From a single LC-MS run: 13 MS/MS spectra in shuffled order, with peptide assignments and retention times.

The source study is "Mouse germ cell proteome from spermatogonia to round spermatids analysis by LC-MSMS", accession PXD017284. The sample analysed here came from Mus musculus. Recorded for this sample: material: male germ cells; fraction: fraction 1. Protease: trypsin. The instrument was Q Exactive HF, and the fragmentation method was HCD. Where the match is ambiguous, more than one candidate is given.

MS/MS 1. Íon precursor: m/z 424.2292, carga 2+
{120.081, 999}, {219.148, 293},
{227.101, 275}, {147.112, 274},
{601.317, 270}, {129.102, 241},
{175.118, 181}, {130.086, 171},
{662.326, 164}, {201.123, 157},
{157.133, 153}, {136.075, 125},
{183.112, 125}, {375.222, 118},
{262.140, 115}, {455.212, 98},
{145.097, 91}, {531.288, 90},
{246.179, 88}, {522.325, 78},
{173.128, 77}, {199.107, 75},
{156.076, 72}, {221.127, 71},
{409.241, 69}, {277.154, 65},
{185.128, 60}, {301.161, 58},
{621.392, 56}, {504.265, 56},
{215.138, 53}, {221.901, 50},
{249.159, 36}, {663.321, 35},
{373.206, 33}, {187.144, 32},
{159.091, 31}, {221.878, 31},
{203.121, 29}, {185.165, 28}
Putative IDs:
  VFPEIDK: 99%
Labelled peaks: [(120.081, "imm. F"), (129.102, "y1-H2O"), (130.086, "y1-NH3"), (147.112, "y1"), (199.107, "int PE-CO"), (219.148, "a2"), (227.101, "int PE"), (262.140, "y2"), (301.161, "y5++"), (375.222, "y3"), (455.212, "int PEID"), (504.265, "y4"), (601.317, "y5")]
Recorded at 40.5 min

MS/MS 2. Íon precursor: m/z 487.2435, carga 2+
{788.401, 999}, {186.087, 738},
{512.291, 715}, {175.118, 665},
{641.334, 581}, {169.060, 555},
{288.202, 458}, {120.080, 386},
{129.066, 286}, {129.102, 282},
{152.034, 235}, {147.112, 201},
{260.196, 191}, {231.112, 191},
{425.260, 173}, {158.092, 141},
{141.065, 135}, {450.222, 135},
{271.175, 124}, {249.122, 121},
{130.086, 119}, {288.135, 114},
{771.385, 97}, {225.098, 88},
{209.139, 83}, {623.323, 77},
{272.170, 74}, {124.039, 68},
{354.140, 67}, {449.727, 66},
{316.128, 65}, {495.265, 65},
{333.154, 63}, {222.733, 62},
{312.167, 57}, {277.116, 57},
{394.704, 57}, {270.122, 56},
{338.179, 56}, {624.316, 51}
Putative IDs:
  GQFESHLR: 99%
Labelled peaks: [(120.080, "imm. F"), (158.092, "a2"), (169.060, "b2-NH3"), (175.118, "y1"), (186.087, "b2"), (225.098, "int SH"), (249.122, "int FE-CO"), (271.175, "y2-NH3"), (277.116, "int FE"), (288.202, "y2"), (312.167, "y5-H2O++"), (316.128, "b3-NH3"), (333.154, "b3"), (338.179, "int SHL"), (354.140, "int ESH"), (394.704, "y6++"), (425.260, "y3"), (449.727, "y7-H2O++"), (450.222, "y7-NH3++"), (495.265, "y4-NH3"), (512.291, "y4"), (623.323, "y5-H2O"), (641.334, "y5"), (788.401, "y6")]
Recorded at 19.6 min

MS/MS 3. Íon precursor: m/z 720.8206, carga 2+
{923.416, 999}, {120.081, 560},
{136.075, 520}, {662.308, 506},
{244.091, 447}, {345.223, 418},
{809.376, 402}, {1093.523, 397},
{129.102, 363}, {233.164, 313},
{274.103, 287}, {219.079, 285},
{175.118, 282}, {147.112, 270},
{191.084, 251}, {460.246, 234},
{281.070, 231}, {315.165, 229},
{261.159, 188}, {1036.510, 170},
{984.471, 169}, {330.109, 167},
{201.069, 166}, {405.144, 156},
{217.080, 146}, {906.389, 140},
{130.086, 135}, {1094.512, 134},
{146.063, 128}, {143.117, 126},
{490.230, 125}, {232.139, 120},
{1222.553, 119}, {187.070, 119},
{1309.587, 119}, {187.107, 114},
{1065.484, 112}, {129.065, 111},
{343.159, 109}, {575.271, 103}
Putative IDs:
  MSEGINFSDDLGR: 99%
Labelled peaks: [(120.081, "imm. F"), (175.118, "y1"), (187.070, "int EG"), (191.084, "a2"), (201.069, "b2-H2O"), (217.080, "int SE"), (219.079, "b2"), (232.139, "y2"), (274.103, "int SEG"), (330.109, "b3-H2O"), (345.223, "y3"), (405.144, "b4"), (460.246, "y4"), (575.271, "y5"), (662.308, "y6"), (809.376, "y7"), (906.389, "y8-NH3"), (923.416, "y8"), (1036.510, "y9"), (1093.523, "y10"), (1222.553, "y11"), (1309.587, "y12")]
Recorded at 58.0 min

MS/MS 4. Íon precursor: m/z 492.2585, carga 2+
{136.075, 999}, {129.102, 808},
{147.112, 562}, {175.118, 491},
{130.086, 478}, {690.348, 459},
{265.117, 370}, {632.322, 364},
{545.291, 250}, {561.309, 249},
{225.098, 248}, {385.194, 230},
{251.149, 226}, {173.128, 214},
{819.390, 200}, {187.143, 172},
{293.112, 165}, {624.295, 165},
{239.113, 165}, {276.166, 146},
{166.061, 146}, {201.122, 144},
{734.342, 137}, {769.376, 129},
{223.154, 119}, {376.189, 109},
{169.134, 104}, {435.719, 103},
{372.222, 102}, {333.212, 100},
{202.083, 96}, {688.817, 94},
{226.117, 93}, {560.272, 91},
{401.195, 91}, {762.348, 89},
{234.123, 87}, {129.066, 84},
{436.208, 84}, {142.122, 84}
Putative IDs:
  ITHSPDSVK: 99%
Labelled peaks: [(129.102, "y1-H2O"), (130.086, "y1-NH3"), (147.112, "y1"), (187.143, "a2"), (333.212, "y3"), (376.189, "y7-H2O++"), (385.194, "y7++"), (435.719, "y8++"), (545.291, "y5"), (632.322, "y6"), (769.376, "y7"), (819.390, "b8-H2O")]
Recorded at 13.2 min

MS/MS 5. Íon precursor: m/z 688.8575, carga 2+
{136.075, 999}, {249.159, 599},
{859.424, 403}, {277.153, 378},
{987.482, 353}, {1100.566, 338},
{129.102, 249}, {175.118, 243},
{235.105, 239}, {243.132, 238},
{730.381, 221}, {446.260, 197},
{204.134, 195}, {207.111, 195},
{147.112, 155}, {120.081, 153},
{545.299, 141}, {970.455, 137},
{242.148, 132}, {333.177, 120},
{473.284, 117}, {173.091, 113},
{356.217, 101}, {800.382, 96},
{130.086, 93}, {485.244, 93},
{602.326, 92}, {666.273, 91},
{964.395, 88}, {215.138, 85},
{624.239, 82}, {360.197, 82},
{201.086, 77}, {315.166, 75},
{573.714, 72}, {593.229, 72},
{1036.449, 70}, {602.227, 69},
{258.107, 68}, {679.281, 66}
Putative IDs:
  LYLQEQELNAR: 99%
Labelled peaks: [(136.075, "imm. Y"), (175.118, "y1"), (215.138, "int EL-CO"), (242.148, "int LQ"), (243.132, "int EL"), (249.159, "a2"), (258.107, "int QE"), (277.153, "b2"), (360.197, "y3"), (473.284, "y4"), (485.244, "y8-H2O++"), (602.326, "y5"), (730.381, "y6"), (859.424, "y7"), (970.455, "y8-NH3"), (987.482, "y8"), (1100.566, "y9")]
Recorded at 46.7 min

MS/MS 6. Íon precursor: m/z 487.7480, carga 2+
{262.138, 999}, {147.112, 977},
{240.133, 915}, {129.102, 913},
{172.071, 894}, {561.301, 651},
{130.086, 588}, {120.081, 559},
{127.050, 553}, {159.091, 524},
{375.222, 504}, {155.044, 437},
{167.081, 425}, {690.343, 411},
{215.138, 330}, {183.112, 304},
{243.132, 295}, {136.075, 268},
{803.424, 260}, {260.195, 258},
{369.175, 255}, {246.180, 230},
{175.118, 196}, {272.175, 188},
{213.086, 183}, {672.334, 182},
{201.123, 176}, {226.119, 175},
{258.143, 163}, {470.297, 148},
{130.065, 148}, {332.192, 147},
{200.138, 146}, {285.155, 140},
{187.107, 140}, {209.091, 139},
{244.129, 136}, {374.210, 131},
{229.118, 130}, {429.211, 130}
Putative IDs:
  GNLEWLDK: 99%
Labelled peaks: [(129.102, "y1-H2O"), (130.086, "y1-NH3"), (147.112, "y1"), (155.044, "b2-NH3"), (159.091, "imm. W"), (172.071, "b2"), (201.123, "int LD-CO"), (215.138, "int LE-CO"), (229.118, "int LD"), (243.132, "int LE"), (244.129, "y2-H2O"), (262.138, "y2"), (285.155, "b3"), (375.222, "y3"), (429.211, "int LEW"), (561.301, "y4"), (672.334, "y5-H2O"), (690.343, "y5"), (803.424, "y6")]
Recorded at 52.3 min

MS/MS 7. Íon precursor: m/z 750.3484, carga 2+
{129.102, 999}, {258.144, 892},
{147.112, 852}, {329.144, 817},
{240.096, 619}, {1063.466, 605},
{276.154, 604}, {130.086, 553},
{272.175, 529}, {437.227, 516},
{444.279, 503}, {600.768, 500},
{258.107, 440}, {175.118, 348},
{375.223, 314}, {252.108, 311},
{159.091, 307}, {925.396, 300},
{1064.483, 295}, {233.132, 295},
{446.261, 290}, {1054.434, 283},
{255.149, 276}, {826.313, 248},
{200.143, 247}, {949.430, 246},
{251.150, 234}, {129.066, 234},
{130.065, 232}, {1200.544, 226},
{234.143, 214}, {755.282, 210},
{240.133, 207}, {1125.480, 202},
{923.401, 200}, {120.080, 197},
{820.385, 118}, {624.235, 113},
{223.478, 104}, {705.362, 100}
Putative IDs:
  WLHNEDQMAVEK: 99%
Labelled peaks: [(129.102, "y1-H2O"), (130.086, "y1-NH3"), (147.112, "y1"), (159.091, "imm. W"), (251.150, "int LH"), (252.108, "int HN"), (258.144, "y2-H2O"), (272.175, "a2"), (276.154, "y2"), (375.223, "y3"), (437.227, "b3"), (446.261, "y4"), (600.768, "y10++"), (705.362, "y6"), (820.385, "y7"), (923.401, "b7"), (949.430, "y8"), (1054.434, "b8"), (1063.466, "y9"), (1125.480, "b9"), (1200.544, "y10")]
Recorded at 33.8 min

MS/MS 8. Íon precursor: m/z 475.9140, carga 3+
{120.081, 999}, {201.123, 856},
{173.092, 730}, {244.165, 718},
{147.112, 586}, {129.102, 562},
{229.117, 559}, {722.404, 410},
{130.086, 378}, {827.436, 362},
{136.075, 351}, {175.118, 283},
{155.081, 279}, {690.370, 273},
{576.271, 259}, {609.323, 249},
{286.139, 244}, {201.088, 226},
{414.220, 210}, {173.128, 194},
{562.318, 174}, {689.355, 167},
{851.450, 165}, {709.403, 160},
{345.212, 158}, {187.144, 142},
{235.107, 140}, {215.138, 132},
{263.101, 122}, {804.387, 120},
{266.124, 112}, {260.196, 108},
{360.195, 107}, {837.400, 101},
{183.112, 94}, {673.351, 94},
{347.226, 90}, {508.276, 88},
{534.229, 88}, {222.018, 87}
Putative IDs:
  AEGDLIHQSQSLK: 99%
Labelled peaks: [(129.102, "y1-H2O"), (130.086, "y1-NH3"), (147.112, "y1"), (173.092, "a2"), (201.088, "b2"), (260.196, "y2"), (286.139, "int GDL"), (347.226, "y3"), (414.220, "y7++"), (562.318, "y5"), (673.351, "y6-NH3"), (690.370, "y6"), (827.436, "y7")]
Likely interfering peptide: VEITYTPK/2 at m/z 475.76, with b2 229.117, y2 244.165, y3 345.212, y4 508.276, y5 609.323, y6 722.404, y7 851.450
Recorded at 32.1 min

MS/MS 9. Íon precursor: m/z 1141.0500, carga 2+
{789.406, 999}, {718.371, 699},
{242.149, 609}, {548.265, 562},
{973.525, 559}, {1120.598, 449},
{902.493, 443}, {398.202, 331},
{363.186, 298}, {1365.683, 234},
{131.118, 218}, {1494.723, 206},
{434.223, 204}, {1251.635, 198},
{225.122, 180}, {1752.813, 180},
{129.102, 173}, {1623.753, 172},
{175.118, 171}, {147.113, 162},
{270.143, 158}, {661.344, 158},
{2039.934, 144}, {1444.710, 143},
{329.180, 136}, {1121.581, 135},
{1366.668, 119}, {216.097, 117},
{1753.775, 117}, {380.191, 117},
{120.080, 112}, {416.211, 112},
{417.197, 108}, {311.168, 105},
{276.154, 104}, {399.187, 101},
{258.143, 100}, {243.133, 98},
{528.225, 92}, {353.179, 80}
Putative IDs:
  IQSSLEEENMFAIAGINASEK: 99%
Labelled peaks: [(120.080, "imm. F"), (129.102, "y1-H2O"), (147.113, "y1"), (216.097, "int QS"), (225.122, "b2-NH3"), (242.149, "b2"), (243.133, "int LE"), (258.143, "y2-H2O"), (276.154, "y2"), (311.168, "b3-H2O"), (329.180, "b3"), (363.186, "y3"), (398.202, "b4-H2O"), (399.187, "b4-NH3"), (416.211, "b4"), (417.197, "y4-NH3"), (434.223, "y4"), (548.265, "y5"), (661.344, "y6"), (718.371, "y7"), (789.406, "y8"), (902.493, "y9"), (973.525, "y10"), (1120.598, "y11"), (1251.635, "y12"), (1365.683, "y13"), (1494.723, "y14"), (1623.753, "y15"), (1752.813, "y16"), (2039.934, "y19")]
Recorded at 77.3 min

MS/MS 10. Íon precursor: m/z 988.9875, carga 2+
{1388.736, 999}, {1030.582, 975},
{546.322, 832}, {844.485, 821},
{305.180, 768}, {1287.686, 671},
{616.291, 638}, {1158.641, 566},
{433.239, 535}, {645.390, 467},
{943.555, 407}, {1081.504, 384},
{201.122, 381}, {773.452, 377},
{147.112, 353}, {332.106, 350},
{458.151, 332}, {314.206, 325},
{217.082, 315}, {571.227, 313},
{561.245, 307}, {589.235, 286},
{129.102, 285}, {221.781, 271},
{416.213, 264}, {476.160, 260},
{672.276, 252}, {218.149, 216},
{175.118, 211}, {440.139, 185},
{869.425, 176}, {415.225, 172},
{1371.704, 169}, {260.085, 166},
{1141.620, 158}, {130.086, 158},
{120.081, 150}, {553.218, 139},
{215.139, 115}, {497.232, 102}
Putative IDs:
  TDDSGLTEQSVAQVLQSAK: 99%
Labelled peaks: [(129.102, "y1-H2O"), (130.086, "y1-NH3"), (147.112, "y1"), (201.122, "y2-NH3"), (215.139, "int LT"), (217.082, "b2"), (218.149, "y2"), (260.085, "int DSG"), (305.180, "y3"), (332.106, "b3"), (415.225, "y4-H2O"), (416.213, "y4-NH3"), (433.239, "y4"), (458.151, "b5-H2O"), (476.160, "b5"), (546.322, "y5"), (571.227, "b6-H2O"), (645.390, "y6"), (672.276, "b7-H2O"), (773.452, "y7"), (844.485, "y8"), (943.555, "y9"), (1030.582, "y10"), (1141.620, "y11-NH3"), (1158.641, "y11"), (1287.686, "y12"), (1371.704, "y13-NH3"), (1388.736, "y13")]
Recorded at 72.8 min

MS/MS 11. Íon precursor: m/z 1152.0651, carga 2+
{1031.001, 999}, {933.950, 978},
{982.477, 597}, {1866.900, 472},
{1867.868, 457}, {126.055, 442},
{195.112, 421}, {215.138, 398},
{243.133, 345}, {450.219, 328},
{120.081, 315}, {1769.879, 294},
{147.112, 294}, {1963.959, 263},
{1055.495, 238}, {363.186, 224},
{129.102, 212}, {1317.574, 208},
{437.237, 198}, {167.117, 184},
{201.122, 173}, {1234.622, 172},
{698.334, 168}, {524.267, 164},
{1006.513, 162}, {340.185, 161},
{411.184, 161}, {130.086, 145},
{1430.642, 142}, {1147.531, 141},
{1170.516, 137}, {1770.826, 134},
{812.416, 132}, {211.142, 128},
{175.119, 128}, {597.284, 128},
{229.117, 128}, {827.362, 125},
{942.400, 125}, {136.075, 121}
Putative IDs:
  ELPPPPLELFDLDETFSSEK: 99%
Labelled peaks: [(120.081, "imm. F"), (129.102, "y1-H2O"), (130.086, "y1-NH3"), (147.112, "y1"), (167.117, "int PP-CO"), (195.112, "int PP"), (201.122, "int DL-CO"), (211.142, "int LP"), (215.138, "a2"), (229.117, "int DL"), (243.133, "b2"), (340.185, "b3"), (363.186, "y3"), (437.237, "b4"), (450.219, "y4"), (597.284, "y5"), (698.334, "y6"), (827.362, "y7"), (933.950, "y16++"), (942.400, "y8"), (982.477, "y17++"), (1031.001, "y18++"), (1055.495, "y9"), (1170.516, "y10"), (1317.574, "y11"), (1430.642, "y12"), (1866.900, "y16"), (1963.959, "y17")]
Recorded at 86.2 min

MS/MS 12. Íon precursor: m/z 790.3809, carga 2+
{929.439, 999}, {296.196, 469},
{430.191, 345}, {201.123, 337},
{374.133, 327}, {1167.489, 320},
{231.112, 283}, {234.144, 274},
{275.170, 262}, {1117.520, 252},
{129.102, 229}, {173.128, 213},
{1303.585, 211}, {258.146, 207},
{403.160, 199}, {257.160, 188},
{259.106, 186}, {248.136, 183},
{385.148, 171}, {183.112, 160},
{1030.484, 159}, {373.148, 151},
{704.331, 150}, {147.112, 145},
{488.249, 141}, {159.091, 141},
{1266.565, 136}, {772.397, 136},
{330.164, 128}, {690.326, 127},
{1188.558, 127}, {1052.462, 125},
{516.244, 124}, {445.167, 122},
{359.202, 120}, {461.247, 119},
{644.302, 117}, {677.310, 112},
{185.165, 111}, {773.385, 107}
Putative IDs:
  VTLVDSC(cam)KDQAESK: 99%
Labelled peaks: [(129.102, "y1-H2O"), (147.112, "y1"), (173.128, "a2"), (183.112, "b2-H2O"), (201.123, "b2"), (234.144, "y2"), (296.196, "b3-H2O"), (677.310, "y6"), (690.326, "y12++"), (1052.462, "y9"), (1167.489, "y10"), (1266.565, "y11")]
Recorded at 22.2 min

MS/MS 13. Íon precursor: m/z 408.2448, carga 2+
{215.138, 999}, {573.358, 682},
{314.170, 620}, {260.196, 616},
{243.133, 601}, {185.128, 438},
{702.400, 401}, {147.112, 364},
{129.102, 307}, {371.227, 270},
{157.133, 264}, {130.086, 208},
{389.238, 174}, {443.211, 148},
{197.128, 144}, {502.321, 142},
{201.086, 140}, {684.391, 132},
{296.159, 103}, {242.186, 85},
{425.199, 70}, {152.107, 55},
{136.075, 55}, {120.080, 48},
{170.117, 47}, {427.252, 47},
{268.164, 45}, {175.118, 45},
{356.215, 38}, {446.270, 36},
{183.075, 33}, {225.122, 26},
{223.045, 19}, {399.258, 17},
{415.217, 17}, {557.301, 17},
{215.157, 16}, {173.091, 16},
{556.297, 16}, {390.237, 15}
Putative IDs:
  LEALELK: 99%
Labelled peaks: [(129.102, "y1-H2O"), (130.086, "y1-NH3"), (147.112, "y1"), (157.133, "int AL-CO"), (173.091, "int EA-CO"), (183.075, "int EA-H2O"), (185.128, "int AL"), (201.086, "int EA"), (215.138, "a2"), (225.122, "b2-H2O"), (242.186, "y2-H2O"), (243.133, "b2"), (260.196, "y2"), (296.159, "b3-H2O"), (314.170, "b3"), (356.215, "int LEL"), (371.227, "y3-H2O"), (389.238, "y3"), (399.258, "a4"), (427.252, "b4"), (443.211, "int EALE"), (502.321, "y4"), (556.297, "b5"), (573.358, "y5"), (684.391, "y6-H2O"), (702.400, "y6")]
Recorded at 43.1 min